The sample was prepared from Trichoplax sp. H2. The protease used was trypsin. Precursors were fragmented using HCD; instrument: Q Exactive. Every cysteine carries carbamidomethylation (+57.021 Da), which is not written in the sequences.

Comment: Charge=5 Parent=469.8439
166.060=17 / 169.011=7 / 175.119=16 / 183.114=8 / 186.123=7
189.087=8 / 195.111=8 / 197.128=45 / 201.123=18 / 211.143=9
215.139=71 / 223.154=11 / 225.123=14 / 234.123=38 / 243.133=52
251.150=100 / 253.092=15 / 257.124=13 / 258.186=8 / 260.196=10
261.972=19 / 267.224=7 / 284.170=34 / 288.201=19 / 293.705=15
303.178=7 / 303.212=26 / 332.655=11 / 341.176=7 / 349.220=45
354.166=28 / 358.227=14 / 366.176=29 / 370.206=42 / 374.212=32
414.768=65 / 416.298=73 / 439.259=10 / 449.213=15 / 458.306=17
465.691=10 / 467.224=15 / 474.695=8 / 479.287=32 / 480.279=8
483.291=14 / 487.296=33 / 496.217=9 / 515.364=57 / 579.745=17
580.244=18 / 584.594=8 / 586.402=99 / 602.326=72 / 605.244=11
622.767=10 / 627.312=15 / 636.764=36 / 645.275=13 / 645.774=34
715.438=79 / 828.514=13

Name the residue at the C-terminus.
Lysine, K.

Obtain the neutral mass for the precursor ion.
Take the m/z, subtract 1.00728, multiply what remains by 5, and you get 2344.183 Da.

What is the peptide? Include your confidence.
#1 LHDTNGDGHLDNVELEAVLRK, 99%

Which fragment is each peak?
215.14 internal EL-CO, 223.15 a2, 225.12 internal EL-H2O, 243.13 internal EL, 251.15 b2, 253.09 internal HD, 258.19 y4^2, 293.71 y5^2, 303.21 y2, 349.22 y6-H2O^2, 354.17 b10^3, 358.23 y6^2, 366.18 b3, 414.77 y7^2, 416.30 y3, 449.21 b4-H2O, 465.69 b9-NH3^2, 467.22 b4, 479.29 y8^2, 515.36 y4, 579.75 b11-NH3^2, 580.24 b11-NH3^2 M+1, 586.40 y5, 636.76 b12-NH3^2, 645.28 b12^2, 715.44 y6